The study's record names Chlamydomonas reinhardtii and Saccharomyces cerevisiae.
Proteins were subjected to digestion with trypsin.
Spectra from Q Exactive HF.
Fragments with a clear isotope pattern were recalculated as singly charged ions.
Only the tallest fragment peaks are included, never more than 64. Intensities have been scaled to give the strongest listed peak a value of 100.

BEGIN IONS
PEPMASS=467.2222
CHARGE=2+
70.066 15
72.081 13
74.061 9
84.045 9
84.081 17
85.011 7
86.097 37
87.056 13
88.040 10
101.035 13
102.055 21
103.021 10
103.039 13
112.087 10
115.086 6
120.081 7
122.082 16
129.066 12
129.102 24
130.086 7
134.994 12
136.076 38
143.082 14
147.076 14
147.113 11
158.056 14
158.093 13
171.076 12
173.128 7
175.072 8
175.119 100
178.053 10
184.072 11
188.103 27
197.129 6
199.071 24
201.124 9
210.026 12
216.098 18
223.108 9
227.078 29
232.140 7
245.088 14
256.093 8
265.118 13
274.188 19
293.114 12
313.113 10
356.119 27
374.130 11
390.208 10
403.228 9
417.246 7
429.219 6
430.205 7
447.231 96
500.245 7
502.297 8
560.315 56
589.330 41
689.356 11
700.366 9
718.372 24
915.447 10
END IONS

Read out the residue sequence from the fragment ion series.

The neutral mass calculated from the precursor m/z 467.2222 and charge 2+ is 932.430 Da.

y series read C-terminus first; origin at water plus a proton (19.018):
y1 175.119: +156.101 = R
y3 390.208: +215.089 = a gap consistent with N + T, or Q + S
y4 447.231: +57.023 = G
y5 560.315: +113.084 = L/I
y6 689.356: +129.041 = E
Mass difference, last y ion to MH+: 244.08 = a gap consistent with D + E, or M(+15.99) + P

The b ions, taken from the N-terminus, build up from a proton (1.007):
b1 101.035: +100.028 = G with the terminal +43.01
b2 158.056: +57.021 = G
b3 245.088: +87.032 = S
b4 374.130: +129.042 = E

That gives (carb)-GGSELG{215.089}R; these steps do not settle the rest. Read L as L or I.

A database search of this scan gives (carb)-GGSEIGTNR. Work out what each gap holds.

215.089 = TN (calculated 215.091)
Whole peptide: calculated 932.431 Da, measured 932.430.

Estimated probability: 0.90
Assignments: y1 = 175.119, y3 = 390.208, y4 = 447.231, y5 = 560.315, y6 = 689.356, b1 = 101.035, b2 = 158.056, b3 = 245.088, b4 = 374.130, y1-NH3 = 158.093, y4-H2O = 429.219, y4-NH3 = 430.205, b3-H2O = 227.078, b4-H2O = 356.119, int TN-CO = 188.103, int TN = 216.098, T immonium = 74.061, E-H2O immonium = 84.045, L/I immonium = 86.097, N immonium = 87.056, E immonium = 102.055, R-NH3 immonium = 112.087